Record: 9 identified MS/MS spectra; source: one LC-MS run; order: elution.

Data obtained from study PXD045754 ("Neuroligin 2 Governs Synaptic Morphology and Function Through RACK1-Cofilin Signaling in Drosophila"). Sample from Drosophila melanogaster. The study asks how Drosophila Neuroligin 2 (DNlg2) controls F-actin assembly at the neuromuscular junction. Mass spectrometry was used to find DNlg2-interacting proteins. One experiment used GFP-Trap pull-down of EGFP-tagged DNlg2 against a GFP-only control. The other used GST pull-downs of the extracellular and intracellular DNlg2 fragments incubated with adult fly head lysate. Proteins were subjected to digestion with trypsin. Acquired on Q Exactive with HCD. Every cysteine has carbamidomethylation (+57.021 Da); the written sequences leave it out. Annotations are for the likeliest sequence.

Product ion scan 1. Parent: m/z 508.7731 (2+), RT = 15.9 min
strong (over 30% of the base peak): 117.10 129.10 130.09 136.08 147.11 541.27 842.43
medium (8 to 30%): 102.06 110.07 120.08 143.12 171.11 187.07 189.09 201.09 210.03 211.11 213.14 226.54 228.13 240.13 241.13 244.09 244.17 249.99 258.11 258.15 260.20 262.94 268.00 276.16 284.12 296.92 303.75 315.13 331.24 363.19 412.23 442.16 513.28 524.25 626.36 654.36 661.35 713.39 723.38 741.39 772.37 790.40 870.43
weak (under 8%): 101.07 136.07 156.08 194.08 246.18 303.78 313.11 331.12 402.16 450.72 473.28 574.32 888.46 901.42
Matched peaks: 102.06 (Imm-E) | 129.10 (y1-H2O) | 130.09 (y1-NH3) | 147.11 (y1) | 241.13 (b2-NH3) | 258.15 (y2-H2O) | 276.16 (y2) | 284.12 (internal-PGE) | 363.19 (y3) | 412.23 (b4) | 513.28 (a5) | 524.25 (b5-NH3) | 541.27 (b5) | 626.36 (a6) | 654.36 (b6) | 713.39 (a7) | 723.38 (b7-H2O) | 741.39 (b7) | 842.43 (y8-H2O) | 870.43 (b8)
Ranking:
  RTPGELSEK	0.99
Molecular formula: C42H73N13O16 | Precursor neutral mass: 1015.532 Da

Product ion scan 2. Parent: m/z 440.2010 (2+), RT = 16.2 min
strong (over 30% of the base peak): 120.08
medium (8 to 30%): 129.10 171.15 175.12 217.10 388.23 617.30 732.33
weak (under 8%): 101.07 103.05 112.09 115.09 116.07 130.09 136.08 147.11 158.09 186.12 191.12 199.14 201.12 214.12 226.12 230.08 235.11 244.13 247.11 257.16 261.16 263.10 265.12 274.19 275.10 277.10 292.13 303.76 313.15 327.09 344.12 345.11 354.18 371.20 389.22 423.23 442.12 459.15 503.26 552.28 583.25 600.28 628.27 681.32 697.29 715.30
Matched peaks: 112.09 (Imm-R-NH3) | 120.08 (Imm-F) | 158.09 (y1-NH3) | 175.12 (y1) | 186.12 (internal-NV-CO) | 214.12 (internal-NV) | 230.08 (internal-DN) | 235.11 (a2) | 257.16 (y2-NH3) | 263.10 (b2) | 274.19 (y2) | 344.12 (internal-NDN) | 345.11 (internal-DND) | 371.20 (y3-NH3) | 388.23 (y3) | 459.15 (internal-DNDN) | 503.26 (y4) | 600.28 (y5-NH3) | 617.30 (y5) | 715.30 (y6-NH3) | 732.33 (y6)
Ranking:
  FDNDNVR	0.99
Molecular formula: C36H54N12O14 | Protein: Fatty acyl-CoA reductase wat (wat, Q8MS59) | Protein's organism: Drosophila melanogaster | Precursor neutral mass: 878.387 Da

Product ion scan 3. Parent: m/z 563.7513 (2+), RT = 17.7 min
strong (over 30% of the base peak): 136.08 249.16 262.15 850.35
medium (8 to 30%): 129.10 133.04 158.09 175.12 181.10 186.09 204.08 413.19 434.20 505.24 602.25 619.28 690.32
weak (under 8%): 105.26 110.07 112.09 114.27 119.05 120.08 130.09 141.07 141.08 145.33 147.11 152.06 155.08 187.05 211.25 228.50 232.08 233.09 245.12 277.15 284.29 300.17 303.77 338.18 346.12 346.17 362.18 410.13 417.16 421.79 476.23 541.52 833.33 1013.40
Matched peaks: 112.09 (Imm-R-NH3) | 133.04 (Imm-C(cam)) | 136.08 (Imm-Y) | 158.09 (y1-NH3) | 175.12 (y1) | 186.09 (internal-AN) | 204.08 (internal-CA-CO) | 232.08 (internal-CA) | 245.12 (y2-NH3) | 249.16 (a2) | 262.15 (y2) | 277.15 (b2) | 346.12 (internal-CAN) | 434.20 (y4) | 505.24 (y5) | 602.25 (y6-NH3) | 619.28 (y6) | 690.32 (y7) | 850.35 (y8) | 1013.40 (y9)
Ranking:
  LYCANAGDSR	0.99
Molecular formula: C45H71N15O17S | Precursor neutral mass: 1125.488 Da

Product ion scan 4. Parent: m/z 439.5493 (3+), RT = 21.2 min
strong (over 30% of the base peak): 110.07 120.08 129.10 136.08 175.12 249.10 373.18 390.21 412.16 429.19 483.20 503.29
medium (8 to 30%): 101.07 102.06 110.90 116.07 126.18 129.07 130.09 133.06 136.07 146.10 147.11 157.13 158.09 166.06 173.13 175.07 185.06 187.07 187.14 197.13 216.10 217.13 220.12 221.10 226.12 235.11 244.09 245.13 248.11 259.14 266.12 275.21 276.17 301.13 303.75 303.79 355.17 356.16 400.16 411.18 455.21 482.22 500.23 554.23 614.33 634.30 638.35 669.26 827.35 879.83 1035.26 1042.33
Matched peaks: 101.07 (a1) | 110.07 (Imm-H) | 136.08 (Imm-Y) | 158.09 (y1-NH3) | 175.12 (y1) | 187.07 (internal-AD) | 216.10 (internal-NT) | 235.11 (internal-YA) | 244.09 (internal-DQ) | 248.11 (b2-H2O) | 249.10 (b2-NH3) | 259.14 (y2-NH3) | 266.12 (b2) | 276.17 (y2) | 301.13 (internal-HY) | 373.18 (y3-NH3) | 390.21 (y3) | 411.18 (b3-H2O) | 412.16 (b3-NH3) | 429.19 (b3) | 455.21 (b8-H2O++) | 482.22 (b4-H2O) | 483.20 (b4-NH3) | 500.23 (b4) | 503.29 (y4) | 554.23 (b5-NH3) | 614.33 (y5-NH3) | 669.26 (b6-NH3)
Ranking:
  QHYAADQINTR	0.99
Molecular formula: C55H85N19O19 | Protein: Spectrin alpha chain (alpha-Spec, P13395) | Protein's organism: Drosophila melanogaster | Precursor neutral mass: 1315.626 Da

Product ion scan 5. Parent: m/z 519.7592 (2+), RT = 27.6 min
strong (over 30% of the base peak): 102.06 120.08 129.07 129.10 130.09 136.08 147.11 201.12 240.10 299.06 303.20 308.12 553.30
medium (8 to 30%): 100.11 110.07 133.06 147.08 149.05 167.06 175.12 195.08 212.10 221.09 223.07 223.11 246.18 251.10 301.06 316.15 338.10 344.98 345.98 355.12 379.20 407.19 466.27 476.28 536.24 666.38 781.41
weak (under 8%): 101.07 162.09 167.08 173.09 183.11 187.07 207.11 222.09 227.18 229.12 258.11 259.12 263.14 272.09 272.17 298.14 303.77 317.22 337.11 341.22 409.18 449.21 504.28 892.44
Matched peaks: 101.07 (Imm-Q) | 102.06 (a1) | 129.10 (y1-H2O) | 130.09 (y1-NH3) | 136.08 (Imm-Y) | 147.11 (y1) | 240.10 (b2-H2O) | 246.18 (y2) | 258.11 (b2) | 298.14 (internal-DIS-H2O) | 303.20 (y3) | 308.12 (internal-SYG) | 316.15 (internal-DIS) | 355.12 (b3-H2O) | 407.19 (internal-SYGV) | 466.27 (y4) | 553.30 (y5) | 666.38 (y6) | 781.41 (y7) | 892.44 (y8-NH3)
Ranking:
  EQDISYGVK	0.99
Molecular formula: C45H71N11O17 | Protein: Protein Obscurin (Obsc, A8DYP0) | Protein's organism: Drosophila melanogaster | Precursor neutral mass: 1037.504 Da

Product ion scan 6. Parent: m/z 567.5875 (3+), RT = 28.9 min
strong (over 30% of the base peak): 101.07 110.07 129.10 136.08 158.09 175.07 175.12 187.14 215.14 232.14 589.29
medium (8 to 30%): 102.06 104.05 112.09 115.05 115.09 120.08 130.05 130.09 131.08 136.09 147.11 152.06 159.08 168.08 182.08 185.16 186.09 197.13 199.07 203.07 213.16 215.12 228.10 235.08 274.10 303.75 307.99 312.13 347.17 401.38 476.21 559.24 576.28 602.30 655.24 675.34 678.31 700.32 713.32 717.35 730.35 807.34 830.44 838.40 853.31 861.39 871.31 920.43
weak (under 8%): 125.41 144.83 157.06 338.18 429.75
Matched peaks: 101.07 (Imm-Q) | 102.06 (Imm-E) | 110.07 (Imm-H) | 112.09 (Imm-R-NH3) | 158.09 (y1-NH3) | 175.07 (a2) | 175.12 (y1) | 203.07 (b2) | 215.12 (y2-NH3) | 232.14 (y2) | 347.17 (y3) | 476.21 (y4) | 589.29 (y5) | 655.24 (b6) | 700.32 (y6-NH3) | 717.35 (y6) | 830.44 (y7) | 853.31 (b8-H2O) | 871.31 (b8)
Ranking:
  DSNSNHSELQLEDGR	0.99
Molecular formula: C66H105N23O30 | Protein: Ubiquinone biosynthesis monooxygenase COQ6, mitochondrial (Coq6, Q9VMQ5) | Protein's organism: Drosophila melanogaster | Precursor neutral mass: 1699.741 Da

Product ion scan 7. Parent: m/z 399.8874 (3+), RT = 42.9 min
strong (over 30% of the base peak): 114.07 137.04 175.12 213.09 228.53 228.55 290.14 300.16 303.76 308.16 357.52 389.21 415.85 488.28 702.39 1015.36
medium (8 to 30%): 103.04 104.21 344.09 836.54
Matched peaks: 175.12 (y1) | 213.09 (internal-PD) | 290.14 (y2) | 300.16 (b3) | 389.21 (y3) | 488.28 (y4)
Ranking:
  IADVPDVVVDR	0.99
Molecular formula: C52H88N14O18 | Protein: Isoform A of Calcium-transporting ATPase sarcoplasmic/endoplasmic reticulum type (SERCA, P22700-2) | Protein's organism: Drosophila melanogaster | Precursor neutral mass: 1196.640 Da

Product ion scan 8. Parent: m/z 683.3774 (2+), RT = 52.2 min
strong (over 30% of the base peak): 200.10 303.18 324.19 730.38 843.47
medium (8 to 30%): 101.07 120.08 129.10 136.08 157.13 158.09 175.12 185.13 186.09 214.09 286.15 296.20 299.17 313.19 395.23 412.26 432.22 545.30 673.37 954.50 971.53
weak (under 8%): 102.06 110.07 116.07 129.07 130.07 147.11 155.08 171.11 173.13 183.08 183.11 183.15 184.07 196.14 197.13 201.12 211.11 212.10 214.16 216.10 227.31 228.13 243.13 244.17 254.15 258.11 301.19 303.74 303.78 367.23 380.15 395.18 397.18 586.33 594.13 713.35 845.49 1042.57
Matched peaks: 101.07 (Imm-Q) | 102.06 (Imm-E) | 157.13 (internal-LA-CO) | 158.09 (y1-NH3) | 171.11 (internal-IG) | 175.12 (y1) | 183.11 (a2) | 185.13 (internal-LA) | 186.09 (internal-GQ) | 200.10 (internal-AQ) | 211.11 (b2) | 243.13 (internal-IE) | 258.11 (internal-EQ) | 286.15 (y2-NH3) | 296.20 (a3) | 299.17 (internal-QIG) | 303.18 (y2) | 313.19 (internal-LAQ) | 324.19 (b3) | 367.23 (a4) | 395.23 (b4) | 412.26 (internal-VLAQ) | 432.22 (y3) | 545.30 (y4) | 673.37 (y5) | 713.35 (y6-NH3) | 730.38 (y6) | 843.47 (y7) | 954.50 (y8-NH3) | 971.53 (y8) | 1042.57 (y9)
Ranking:
  (pyro)-QVLAQIGQIEQR	0.99
Molecular formula: C59H100N18O19 | Protein: Fat-body protein 1 (Fbp1, Q04691) | Protein's organism: Drosophila melanogaster | Precursor neutral mass: 1364.740 Da

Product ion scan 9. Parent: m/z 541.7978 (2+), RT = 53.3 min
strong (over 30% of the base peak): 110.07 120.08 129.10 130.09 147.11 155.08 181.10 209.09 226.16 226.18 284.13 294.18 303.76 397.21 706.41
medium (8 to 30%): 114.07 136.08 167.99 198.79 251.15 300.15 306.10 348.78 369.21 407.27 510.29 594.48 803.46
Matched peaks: 120.08 (Imm-F) | 129.10 (y1-H2O) | 130.09 (y1-NH3) | 147.11 (y1) | 181.10 (a2) | 209.09 (b2) | 284.13 (internal-PGE) | 294.18 (y2) | 300.15 (internal-GEL) | 397.21 (internal-PGEL) | 407.27 (y3) | 510.29 (internal-PGELL) | 706.41 (y6) | 803.46 (y7)
Ranking:
  (pyro)-QPAPGELLFK	0.99
Molecular formula: C52H79N11O14 | Precursor neutral mass: 1081.581 Da